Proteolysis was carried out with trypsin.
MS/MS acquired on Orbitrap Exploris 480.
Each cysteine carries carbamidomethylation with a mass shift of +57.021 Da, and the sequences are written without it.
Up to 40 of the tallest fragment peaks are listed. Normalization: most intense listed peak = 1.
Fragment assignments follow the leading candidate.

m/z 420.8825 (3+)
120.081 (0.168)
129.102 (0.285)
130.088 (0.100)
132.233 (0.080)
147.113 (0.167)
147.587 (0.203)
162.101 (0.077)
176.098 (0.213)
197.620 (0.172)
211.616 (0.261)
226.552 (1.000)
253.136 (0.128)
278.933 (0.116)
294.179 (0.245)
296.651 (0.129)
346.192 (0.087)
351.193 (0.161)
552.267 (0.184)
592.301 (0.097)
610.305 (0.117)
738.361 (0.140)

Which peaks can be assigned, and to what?
| m/z | ion |
|---|---|
| 120.081 | F immonium |
| 129.102 | y1-H2O |
| 130.088 | y1-NH3 |
| 147.113 | y1 |
| 147.587 | b2++ |
| 176.098 | b3++ |
| 211.616 | b4++ |
| 253.136 | b5-H2O++ |
| 294.179 | y2 |
| 296.651 | b6-H2O++ |
| 351.193 | b3 |
| 552.267 | y4 |
| 592.301 | b6-H2O |
| 610.305 | b6 |
| 738.361 | y6 |

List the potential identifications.
RHGATSVEEFK, very high

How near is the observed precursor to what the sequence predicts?
The expected m/z is 420.8826, making the error -0.1 ppm.